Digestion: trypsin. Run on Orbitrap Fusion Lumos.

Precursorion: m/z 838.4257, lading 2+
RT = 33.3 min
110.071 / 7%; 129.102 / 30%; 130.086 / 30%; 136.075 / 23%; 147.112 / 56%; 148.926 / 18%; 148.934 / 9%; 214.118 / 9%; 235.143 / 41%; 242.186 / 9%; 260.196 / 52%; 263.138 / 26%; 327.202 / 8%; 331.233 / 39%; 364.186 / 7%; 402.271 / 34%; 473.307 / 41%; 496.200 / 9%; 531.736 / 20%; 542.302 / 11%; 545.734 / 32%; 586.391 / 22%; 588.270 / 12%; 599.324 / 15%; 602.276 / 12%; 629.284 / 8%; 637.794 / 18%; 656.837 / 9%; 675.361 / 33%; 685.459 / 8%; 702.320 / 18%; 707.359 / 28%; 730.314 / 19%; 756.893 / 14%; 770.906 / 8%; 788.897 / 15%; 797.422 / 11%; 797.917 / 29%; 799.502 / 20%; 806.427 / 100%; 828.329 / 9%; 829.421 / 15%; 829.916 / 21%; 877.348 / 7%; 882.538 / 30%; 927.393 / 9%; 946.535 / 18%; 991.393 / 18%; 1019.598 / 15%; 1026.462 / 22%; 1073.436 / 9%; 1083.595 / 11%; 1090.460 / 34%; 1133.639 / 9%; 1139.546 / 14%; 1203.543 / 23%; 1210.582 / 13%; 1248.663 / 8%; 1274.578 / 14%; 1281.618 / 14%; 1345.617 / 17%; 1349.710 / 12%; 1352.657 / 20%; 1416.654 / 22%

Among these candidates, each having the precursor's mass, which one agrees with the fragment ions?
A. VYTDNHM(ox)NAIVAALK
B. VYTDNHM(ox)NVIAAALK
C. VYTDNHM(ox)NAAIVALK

The answer is B, VYTDNHM(ox)NVIAAALK. Matched ions (b and y): 24 for A, 29 for B and 20 for C.

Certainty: 0.99
What each peak is:
y1 147.112
y2 260.196
y3 331.233
y4 402.271
y5 473.307
y6 586.391
y7 685.459
y8 799.502
y9 946.535
y10 1083.595
y10(2+) 542.302
y11(2+) 599.324
y12(2+) 656.837
y13(2+) 707.359
y14(2+) 788.897
b2 263.138
b3 364.186
b6 730.314
b7 877.348
b8 991.393
b8(2+) 496.200
b9 1090.460
b9(2+) 545.734
b10 1203.543
b10(2+) 602.276
b11 1274.578
b11(2+) 637.794
b12 1345.617
b13 1416.654
y1-H2O 129.102
y1-NH3 130.086
y2-H2O 242.186
y9-CH4SO 882.538
y10-CH4SO 1019.598
y11-CH4SO 1133.639
y12-CH4SO 1248.663
y13-CH4SO 1349.710
y13-CH4SO(2+) 675.361
y14-CH4SO(2+) 756.893
b8-CH4SO 927.393
b9-CH4SO 1026.462
b9-NH3 1073.436
b10-CH4SO 1139.546
b11-CH4SO 1210.582
b11-NH3(2+) 629.284
b12-CH4SO 1281.618
b13-CH4SO 1352.657
a2 235.143
a6 702.320
precursor-CH4SO(2+) 806.427
precursor-H2O(2+) 829.421
precursor-NH3(2+) 829.916
int(NV) 214.118
int(NVI) 327.202
Imm-H 110.071
Imm-Y 136.075